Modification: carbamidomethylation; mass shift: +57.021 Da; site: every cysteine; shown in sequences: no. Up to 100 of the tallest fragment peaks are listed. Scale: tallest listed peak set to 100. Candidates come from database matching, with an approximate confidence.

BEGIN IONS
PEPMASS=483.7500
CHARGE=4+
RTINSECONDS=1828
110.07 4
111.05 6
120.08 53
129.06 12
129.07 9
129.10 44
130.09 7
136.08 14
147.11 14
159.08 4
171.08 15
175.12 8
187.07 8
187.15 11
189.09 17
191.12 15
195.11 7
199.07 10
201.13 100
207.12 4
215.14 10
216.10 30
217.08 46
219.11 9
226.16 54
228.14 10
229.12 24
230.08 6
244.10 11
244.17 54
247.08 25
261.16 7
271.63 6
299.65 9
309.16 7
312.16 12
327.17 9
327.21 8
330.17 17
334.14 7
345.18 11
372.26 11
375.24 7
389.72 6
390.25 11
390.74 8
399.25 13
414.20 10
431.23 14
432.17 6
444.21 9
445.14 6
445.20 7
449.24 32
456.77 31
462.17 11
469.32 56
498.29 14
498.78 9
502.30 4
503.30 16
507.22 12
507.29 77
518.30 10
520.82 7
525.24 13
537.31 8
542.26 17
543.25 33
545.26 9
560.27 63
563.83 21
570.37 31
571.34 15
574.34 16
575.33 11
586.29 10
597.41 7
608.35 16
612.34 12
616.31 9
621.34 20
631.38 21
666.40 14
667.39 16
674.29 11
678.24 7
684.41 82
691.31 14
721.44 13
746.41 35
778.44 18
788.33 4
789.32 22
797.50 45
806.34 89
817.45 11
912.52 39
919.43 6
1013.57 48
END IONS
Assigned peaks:
| m/z | ion |
|---|---|
| 201.13 | internal-DI-CO |
| 806.34 | b7 |
| 684.41 | y6 |
| 507.29 | y9^2+ |
| 560.27 | b5 |
| 469.32 | y4 |
| 244.17 | y2 |
| 226.16 | y2-H2O |
| 1013.57 | y9 |
| 217.08 | internal-SE |
| 797.50 | y7 |
| 129.10 | y1-H2O |
| 912.52 | y8 |
| 543.25 | b5-NH3 |
| 570.37 | y5 |
| 456.77 | y8^2+ |
| 216.10 | internal-SQ |
| 247.08 | internal-MD |
| 229.12 | internal-DI |
| 789.32 | b7-NH3 |
| 563.83 | y10^2+ |
| 621.34 | y11^2+ |
| 330.17 | internal-DIT |
| 189.09 | internal-SE-CO |
| 542.26 | b5-H2O |
| 667.39 | y6-NH3 |
| 691.31 | b6 |
| 147.11 | y1 |
| 666.40 | y6-H2O |
| 498.29 | y9-H2O^2+ |
| 399.25 | y7^2+ |
| 312.16 | internal-DIT-H2O |
| 612.34 | y11-H2O^2+ |
| 187.15 | internal-IT-CO |
| 372.26 | y3 |
| 390.25 | y7-H2O^2+ |
| 345.18 | b3 |
| 462.17 | internal-SQMD |
| 674.29 | b6-NH3 |
| 199.07 | internal-SE-H2O |
| 215.14 | internal-IT |
| 414.20 | b4-H2O |
| 228.14 | internal-IN |
| 498.78 | y9-NH3^2+ |
| 444.21 | internal-TDIN |
| 327.17 | b3-H2O |
| 327.21 | internal-TPK |
| 390.74 | y7-NH3^2+ |
| 445.20 | internal-DITD |
| 130.09 | y1-NH3 |
| 271.63 | b5-H2O^2+ |
| 919.43 | b8 |
| 788.33 | b7-H2O |
Putative peptide: KSESQMDITDINTPKPK (99%)
Formula: C81H138N22O30S
Theoretical neutral mass: 1930.9670 Da
Error: +2.0 ppm
Share of listed intensity explained: 71%
Cleavages seen: 13 of 16

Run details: The sample originates from Homo sapiens. Fragmentation used: HCD.